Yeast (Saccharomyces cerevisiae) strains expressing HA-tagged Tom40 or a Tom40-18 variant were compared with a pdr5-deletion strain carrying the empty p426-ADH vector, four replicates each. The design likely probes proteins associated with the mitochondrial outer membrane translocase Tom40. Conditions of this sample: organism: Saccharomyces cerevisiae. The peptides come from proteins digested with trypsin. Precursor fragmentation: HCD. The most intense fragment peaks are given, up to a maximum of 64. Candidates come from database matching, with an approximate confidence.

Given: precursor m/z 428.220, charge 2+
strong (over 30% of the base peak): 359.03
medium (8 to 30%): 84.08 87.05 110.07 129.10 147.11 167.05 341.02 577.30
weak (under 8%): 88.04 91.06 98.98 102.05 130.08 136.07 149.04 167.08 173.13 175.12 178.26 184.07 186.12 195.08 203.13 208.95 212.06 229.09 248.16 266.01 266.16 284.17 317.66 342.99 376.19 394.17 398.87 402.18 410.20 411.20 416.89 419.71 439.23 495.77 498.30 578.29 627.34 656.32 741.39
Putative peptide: NNETLHK, probability 99%
Modifications: none; Chemical formula: C35H58N12O13; Calculated monoisotopic mass: 854.4246 Da; Explained intensity: 28%; Bonds covered: 5 of 6; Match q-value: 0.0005; Neutral mass: 854.425 Da; Order not shown by the fragments: T4-L5
Peak labels:
84.08  imm. K-NH3
87.05  a1
102.05  imm. E
110.07  imm. H
129.10  y1-H2O
130.08  y1-NH3
147.11  y1
212.06  b2-NH3
229.09  b2
284.17  y2
419.71  p-NH3++
498.30  y4
627.34  y5
741.39  y6